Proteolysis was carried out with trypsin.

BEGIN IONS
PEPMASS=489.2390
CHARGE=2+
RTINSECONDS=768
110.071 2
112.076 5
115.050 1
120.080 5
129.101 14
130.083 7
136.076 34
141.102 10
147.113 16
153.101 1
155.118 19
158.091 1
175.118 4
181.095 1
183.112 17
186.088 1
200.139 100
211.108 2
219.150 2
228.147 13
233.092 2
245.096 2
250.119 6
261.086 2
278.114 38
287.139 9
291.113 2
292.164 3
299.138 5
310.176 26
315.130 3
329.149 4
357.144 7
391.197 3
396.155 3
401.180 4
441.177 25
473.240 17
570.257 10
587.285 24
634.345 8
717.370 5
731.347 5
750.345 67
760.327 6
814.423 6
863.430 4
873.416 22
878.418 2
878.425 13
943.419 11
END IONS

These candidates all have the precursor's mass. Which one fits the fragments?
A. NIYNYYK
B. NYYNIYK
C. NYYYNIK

Result: A, NIYNYYK. How many b and y ions match? 7 for A, 5 for B and 4 for C.

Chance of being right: 99%
Peak identities: 147.113 = y(1)+, 310.176 = y(2)+, 473.240 = y(3)+, 587.285 = y(4)+, 750.345 = y(5)+, 863.430 = y(6)+, 391.197 = b(3)+, 129.101 = y(1)-H2O+, 292.164 = y(2)-H2O+, 570.257 = y(4)-NH3+, 211.108 = b(2)-NH3+, 200.139 = a(2)+, 250.119 = int YN-CO, 278.114 = int YN, 441.177 = int YNY, 136.076 = imm. Y